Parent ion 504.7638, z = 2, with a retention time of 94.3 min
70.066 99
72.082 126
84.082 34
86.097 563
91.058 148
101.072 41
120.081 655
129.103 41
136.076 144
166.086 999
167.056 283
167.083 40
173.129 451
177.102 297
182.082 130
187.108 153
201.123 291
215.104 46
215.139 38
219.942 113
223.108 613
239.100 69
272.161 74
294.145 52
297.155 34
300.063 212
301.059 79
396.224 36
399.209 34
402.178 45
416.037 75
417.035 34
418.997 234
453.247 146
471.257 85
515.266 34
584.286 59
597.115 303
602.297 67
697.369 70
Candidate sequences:
1. TVAAAGMLAGF (confidence 99%)
PTMs: none | Precursor error: +2.0 ppm | Source protein: Transmembrane protein 242 (TMEM242, Q9NWH2) | Observed mass: 1007.513 Da | Residues the ladder does not order: T1-V2, A4-G6
Peak annotations: 72.082 [imm(V)]; 86.097 [imm(L/I)]; 120.081 [imm(F)]; 166.086 [y(1)]; 173.129 [a(2)]; 201.123 [b(2)]; 223.108 [y(2)]; 272.161 [b(3)]; 294.145 [y(3)]; 396.224 [b(5)-H2O]; 453.247 [b(6)-H2O]; 471.257 [b(6)]; 584.286 [b(7)-H2O]; 602.297 [b(7)]; 697.369 [b(8)-H2O]

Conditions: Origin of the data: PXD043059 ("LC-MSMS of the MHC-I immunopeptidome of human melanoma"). Biological source: Homo sapiens. The sample: extract: MHC class I immunoprecipitated peptides. Was there a digestion step? No, the peptides were measured without protease treatment. Note that the instrument was orbitrap.